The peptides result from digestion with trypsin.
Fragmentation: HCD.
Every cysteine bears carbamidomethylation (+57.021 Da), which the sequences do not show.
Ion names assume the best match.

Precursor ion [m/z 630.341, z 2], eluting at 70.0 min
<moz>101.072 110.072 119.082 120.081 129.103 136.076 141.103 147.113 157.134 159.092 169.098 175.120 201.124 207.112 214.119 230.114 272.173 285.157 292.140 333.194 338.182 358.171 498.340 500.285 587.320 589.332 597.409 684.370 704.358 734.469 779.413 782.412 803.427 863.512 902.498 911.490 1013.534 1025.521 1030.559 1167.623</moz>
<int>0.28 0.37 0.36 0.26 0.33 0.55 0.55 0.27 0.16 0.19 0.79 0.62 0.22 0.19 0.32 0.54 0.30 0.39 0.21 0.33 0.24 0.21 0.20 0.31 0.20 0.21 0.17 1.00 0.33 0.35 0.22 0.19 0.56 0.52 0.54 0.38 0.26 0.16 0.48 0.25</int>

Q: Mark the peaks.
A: y1 at 175.120 | y5 at 589.332 | y6 at 704.358 | y7 at 803.427 | y8 at 902.498 | y9 at 1030.559 | b2 at 230.114 | b3 at 358.171 | y9-NH3 at 1013.534 | imm(Q) at 101.072

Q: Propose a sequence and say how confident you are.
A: TQQVVDDVLSR
Conf.: 90%

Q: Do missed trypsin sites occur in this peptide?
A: No.

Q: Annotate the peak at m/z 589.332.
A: m/z 589.332 is due to y5, that is, the last 5 residues (DVLSR), charge 1+.